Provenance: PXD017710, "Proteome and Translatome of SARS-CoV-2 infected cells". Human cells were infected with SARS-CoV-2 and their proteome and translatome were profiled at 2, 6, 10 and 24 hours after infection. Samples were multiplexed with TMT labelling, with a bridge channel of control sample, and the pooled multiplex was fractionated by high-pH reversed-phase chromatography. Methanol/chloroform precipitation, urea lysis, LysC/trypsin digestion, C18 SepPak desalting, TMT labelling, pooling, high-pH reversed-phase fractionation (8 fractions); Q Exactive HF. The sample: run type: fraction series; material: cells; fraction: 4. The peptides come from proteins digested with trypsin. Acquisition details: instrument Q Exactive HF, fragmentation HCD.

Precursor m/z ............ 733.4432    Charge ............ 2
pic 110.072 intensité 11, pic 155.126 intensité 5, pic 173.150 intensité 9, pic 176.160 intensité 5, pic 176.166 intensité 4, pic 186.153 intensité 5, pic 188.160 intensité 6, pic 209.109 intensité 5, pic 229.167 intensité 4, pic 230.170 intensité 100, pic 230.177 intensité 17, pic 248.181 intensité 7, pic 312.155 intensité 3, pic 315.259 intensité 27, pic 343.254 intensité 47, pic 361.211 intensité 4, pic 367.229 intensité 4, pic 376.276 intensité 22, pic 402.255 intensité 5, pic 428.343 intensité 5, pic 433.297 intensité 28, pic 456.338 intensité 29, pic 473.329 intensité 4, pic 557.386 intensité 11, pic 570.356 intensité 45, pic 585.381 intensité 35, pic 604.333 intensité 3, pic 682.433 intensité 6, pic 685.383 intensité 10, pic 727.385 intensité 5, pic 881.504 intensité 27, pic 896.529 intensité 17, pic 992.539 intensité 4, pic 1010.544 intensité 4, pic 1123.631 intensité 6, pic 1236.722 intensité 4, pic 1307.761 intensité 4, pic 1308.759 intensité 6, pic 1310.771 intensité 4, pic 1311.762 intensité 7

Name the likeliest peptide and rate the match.
(+229.16)-LLEPVDHGK(+229.16), probability 99%

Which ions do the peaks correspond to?
376.276: y1+ | 433.297: y2+ | 570.356: y3+ | 685.383: y4+ | 881.504: y6+ | 1010.544: y7+ | 1123.631: y8+ | 343.254: b1+ | 456.338: b2+ | 585.381: b3+ | 682.433: b4+ | 896.529: b6+ | 992.539: y7-H2O+ | 315.259: a1+ | 428.343: a2+ | 557.386: a3+ | 312.155: internal PVD | 110.072: imm H | 230.170: cleaved tag